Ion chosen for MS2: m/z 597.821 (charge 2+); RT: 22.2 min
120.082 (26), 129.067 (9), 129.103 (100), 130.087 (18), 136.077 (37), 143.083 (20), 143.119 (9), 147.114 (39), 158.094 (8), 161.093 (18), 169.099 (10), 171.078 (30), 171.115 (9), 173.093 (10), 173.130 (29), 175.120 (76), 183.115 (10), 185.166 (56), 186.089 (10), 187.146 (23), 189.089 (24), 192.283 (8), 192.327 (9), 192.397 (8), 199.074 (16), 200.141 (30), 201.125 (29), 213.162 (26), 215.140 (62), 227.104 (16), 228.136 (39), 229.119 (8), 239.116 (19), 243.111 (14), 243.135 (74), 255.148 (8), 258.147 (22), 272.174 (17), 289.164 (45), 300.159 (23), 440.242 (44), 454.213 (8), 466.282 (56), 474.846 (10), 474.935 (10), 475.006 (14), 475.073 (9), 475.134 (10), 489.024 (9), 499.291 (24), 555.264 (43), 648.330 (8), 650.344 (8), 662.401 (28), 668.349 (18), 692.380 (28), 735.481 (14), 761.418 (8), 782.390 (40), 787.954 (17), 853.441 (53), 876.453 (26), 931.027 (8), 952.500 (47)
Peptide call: IEVANLDGAHR
Confidence: confident, 99%
Modifications: none
Elemental formula: C50H83N17O17
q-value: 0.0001
From protein: Low-density lipoprotein receptor-related protein 4 (LRP4, O75096)
Organism: Homo sapiens
Precursor neutral mass: 1193.627 Da
Order not shown by the fragments: I1-E2, G8-H10
Peak assignments: 158.094 -> y1-NH3, 175.120 -> y1, 215.140 -> a2, 243.135 -> b2, 300.159 -> internal EVA, 440.242 -> y4, 555.264 -> y5, 650.344 -> y6-H2O, 668.349 -> y6, 782.390 -> y7, 853.441 -> y8, 952.500 -> y9

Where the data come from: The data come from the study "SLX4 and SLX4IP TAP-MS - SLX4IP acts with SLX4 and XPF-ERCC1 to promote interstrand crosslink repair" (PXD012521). Species: Homo sapiens. Recorded for this sample: strain: HEK293T; material: cells; genotype: stable expression of C-terminal SFB-tagged SLX4IP; treatment: untreated; extract: tandem affinity purification (streptavidin and S-protein beads). The digest was prepared with trypsin. Spectra were recorded on Q Exactive using HCD fragmentation.